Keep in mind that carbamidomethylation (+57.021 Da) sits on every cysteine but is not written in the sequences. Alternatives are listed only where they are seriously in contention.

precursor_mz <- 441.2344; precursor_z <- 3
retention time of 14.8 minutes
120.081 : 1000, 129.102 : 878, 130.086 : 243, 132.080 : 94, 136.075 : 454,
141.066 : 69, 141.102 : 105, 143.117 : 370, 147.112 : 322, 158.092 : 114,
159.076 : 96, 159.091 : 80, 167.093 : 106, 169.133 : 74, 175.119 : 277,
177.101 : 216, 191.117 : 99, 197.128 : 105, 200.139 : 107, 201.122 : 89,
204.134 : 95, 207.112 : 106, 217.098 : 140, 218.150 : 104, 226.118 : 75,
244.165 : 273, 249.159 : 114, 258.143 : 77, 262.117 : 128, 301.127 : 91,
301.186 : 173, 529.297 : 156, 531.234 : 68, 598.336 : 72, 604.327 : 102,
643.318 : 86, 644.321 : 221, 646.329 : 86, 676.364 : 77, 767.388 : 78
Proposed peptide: FNAFANKPDVAK
Certainty: good, 90%
Runners-up: -
Molecular formula: C61H92N16O17
Theoretical neutral mass: 1320.6826 Da
Mass error: -1.0 ppm
Intensity explained: 42%
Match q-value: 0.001
Precursor neutral mass: 1320.681 Da
Annotated peaks:
120.08 immonium F
129.10 y1-H2O
130.09 y1-NH3
147.11 y1
200.14 y2-H2O
201.12 y2-NH3
218.15 y2
262.12 b2
529.30 y5

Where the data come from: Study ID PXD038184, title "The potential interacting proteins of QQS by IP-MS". Biological source: Arabidopsis thaliana. Sample conditions: material: anthers; time: flower stage 12-15; extract: immunoprecipitate. The proteins were cleaved with trypsin. The mass spectrometer used was LTQ, with HCD as the fragmentation method.